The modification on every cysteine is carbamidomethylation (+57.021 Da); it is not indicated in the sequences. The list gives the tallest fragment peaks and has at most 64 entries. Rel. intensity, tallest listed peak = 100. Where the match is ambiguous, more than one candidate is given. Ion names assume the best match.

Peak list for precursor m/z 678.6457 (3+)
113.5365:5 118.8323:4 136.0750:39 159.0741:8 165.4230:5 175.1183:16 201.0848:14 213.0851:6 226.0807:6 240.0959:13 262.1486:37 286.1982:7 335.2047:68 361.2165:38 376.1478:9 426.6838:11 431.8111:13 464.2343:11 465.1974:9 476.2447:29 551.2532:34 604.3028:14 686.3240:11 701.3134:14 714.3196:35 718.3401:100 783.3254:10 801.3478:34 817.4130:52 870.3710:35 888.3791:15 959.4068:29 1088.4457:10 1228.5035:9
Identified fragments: y1 = 175.12, y2 = 262.15, y3 = 361.22, y4 = 476.24, y5 = 604.30, y6 = 718.34, y7 = 817.41, b5 = 551.25, b6 = 714.32, b7 = 801.35, b8 = 888.38, b9 = 959.41, b10 = 1088.45, y6-NH3 = 701.31, y8-H2O(2+) = 464.23, b7-H2O = 783.33, b8-H2O = 870.37, a6 = 686.32, internal-SA = 159.07, internal-AE = 201.08, Y immonium = 136.08
First choice: RYSSGYSSAEQVNQDVSR as its M+1 isotope
Assignment confidence: 0.90
Mods: none
Chemical formula: C83H129N27O33
Bond coverage: 13 of 17
Source protein: Protein FAM219B (FAM219B, Q5XKK7)
Organism: Homo sapiens

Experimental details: Sample species: Homo sapiens. Fragmentation: HCD.